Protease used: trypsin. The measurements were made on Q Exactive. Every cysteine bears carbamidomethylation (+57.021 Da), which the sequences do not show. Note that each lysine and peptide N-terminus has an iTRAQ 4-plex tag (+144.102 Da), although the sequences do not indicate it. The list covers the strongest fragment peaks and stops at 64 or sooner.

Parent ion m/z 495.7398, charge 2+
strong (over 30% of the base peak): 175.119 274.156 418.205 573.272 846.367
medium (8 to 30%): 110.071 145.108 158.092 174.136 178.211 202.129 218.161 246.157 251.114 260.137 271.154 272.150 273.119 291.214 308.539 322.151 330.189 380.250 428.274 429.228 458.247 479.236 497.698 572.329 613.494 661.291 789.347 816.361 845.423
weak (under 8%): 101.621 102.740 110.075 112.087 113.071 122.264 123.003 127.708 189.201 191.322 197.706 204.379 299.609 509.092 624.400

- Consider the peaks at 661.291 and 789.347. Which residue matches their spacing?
  The gap is 128.056, which matches glutamine (Q), residue mass 128.059.

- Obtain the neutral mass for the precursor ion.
  Neutral mass = 2 × (m/z − 1.00728) = 989.465 Da.

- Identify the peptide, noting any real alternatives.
  GQQDQDR, probability 0.95

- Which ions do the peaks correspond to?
  112.087 -> imm(R-NH3) | 145.108 -> cleaved tag | 158.092 -> y1-NH3 | 174.136 -> a1 | 175.119 -> y1 | 202.129 -> b1 | 273.119 -> y2-NH3 | 330.189 -> b2 | 418.205 -> y3 | 458.247 -> b3 | 573.272 -> b4 | 661.291 -> y5 | 789.347 -> y6 | 816.361 -> b6

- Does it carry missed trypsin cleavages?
  The peptide contains none.

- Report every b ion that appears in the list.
  b1, b2, b3, b4 and b6.

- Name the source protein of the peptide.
  A-kinase anchor protein 4 (Akap4, Q60662), residues 33 to 39 (shared; other genes: 1).

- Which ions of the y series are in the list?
  y1, y3, y5 and y6.